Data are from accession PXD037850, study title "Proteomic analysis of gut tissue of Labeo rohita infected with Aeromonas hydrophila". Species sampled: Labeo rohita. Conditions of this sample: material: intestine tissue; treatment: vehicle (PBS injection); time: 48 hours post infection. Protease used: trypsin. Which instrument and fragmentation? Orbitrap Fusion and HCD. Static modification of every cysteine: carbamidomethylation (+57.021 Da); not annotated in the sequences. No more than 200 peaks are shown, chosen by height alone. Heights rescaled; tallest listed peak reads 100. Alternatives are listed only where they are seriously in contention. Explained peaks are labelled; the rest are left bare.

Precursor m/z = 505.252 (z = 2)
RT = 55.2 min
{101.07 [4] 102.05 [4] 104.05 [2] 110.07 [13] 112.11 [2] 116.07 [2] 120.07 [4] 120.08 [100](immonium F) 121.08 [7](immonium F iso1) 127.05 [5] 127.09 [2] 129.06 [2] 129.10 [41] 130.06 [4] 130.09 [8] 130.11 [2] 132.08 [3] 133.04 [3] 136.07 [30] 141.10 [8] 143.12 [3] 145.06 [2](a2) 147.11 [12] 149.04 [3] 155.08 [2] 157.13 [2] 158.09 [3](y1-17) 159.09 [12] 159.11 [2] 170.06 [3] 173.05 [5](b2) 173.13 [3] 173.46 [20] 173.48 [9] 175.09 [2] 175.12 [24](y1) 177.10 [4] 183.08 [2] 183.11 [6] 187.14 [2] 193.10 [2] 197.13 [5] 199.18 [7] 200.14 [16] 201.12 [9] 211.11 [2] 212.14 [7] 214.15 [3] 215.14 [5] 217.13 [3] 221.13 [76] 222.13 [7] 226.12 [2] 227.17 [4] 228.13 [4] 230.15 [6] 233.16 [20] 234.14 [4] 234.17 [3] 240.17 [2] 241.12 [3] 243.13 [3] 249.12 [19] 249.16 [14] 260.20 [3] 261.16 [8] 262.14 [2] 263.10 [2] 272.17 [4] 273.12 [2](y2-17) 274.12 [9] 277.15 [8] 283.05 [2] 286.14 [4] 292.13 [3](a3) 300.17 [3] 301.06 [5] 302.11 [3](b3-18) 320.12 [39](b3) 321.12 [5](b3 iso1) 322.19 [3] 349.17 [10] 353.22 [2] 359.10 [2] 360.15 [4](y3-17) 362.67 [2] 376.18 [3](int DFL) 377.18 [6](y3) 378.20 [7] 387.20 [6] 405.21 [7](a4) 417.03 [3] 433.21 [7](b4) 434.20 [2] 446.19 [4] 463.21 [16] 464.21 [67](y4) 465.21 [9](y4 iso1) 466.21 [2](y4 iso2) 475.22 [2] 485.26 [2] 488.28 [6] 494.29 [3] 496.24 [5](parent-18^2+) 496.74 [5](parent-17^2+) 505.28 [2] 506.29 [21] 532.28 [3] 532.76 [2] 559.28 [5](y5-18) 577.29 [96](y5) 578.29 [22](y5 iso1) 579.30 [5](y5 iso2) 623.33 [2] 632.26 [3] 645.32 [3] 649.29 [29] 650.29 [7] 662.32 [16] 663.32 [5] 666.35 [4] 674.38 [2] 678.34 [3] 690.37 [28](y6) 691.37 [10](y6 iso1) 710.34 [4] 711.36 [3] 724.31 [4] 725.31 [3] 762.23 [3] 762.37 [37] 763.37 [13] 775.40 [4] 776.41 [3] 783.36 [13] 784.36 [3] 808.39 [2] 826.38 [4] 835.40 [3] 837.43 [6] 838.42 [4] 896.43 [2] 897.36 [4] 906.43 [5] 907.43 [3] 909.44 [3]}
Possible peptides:
1. GDFLLSSDR [99%]
Elemental formula: C43H68N12O16
Matched intensity: 37%
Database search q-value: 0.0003
Measured neutral mass: 1008.489 Da
Order taken from the database: G1-D2, S7-D8
Another precursor seems to contribute: TFIWNSDK (2+, m/z 505.75): y1 147.11, b2 249.12, y2 262.14, y3 349.17, y4 463.21, y5 649.29, y6 762.37, y7 909.44